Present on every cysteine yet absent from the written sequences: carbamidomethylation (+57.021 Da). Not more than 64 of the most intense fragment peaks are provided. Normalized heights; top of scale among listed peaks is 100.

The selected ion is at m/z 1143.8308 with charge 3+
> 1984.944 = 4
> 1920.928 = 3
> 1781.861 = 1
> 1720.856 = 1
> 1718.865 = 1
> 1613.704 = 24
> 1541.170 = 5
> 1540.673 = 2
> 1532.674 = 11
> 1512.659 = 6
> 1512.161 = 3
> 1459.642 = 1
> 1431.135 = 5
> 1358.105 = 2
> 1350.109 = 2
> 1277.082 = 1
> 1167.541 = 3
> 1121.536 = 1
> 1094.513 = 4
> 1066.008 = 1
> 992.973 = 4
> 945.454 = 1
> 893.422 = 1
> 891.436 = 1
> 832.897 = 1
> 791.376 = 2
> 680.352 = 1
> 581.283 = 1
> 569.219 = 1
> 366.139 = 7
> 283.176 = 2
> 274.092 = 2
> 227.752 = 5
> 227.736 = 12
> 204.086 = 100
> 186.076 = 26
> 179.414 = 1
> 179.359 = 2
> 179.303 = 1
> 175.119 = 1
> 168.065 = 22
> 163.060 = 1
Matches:
- ISPGKN[Glycan:HexNAc5Hex3Fuc1]ATGM[Oxidation]EVGWYR - 0.90
Formula: C142H225N27O68S; Cleavages seen: 4 of 15; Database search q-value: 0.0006
Annotated peaks:
ion	m/z
oxonium HexNAc-2H2O	168.065
y1	175.119
oxonium HexNAc-H2O	186.076
oxonium HexNAc	204.086
int. PGK	283.176
oxonium HexHexNAc	366.139
y4	581.283
y5	680.352
y14++	791.376
Y0++	891.436
Y1++	992.973
Y1+Fuc++	1066.008
Y2++	1094.513
y10-CH4SO	1121.536
y10-H2O	1167.541
Y0	1781.861
Y1	1984.944

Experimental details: Digest: trypsin. Note that fragmentation was by HCD.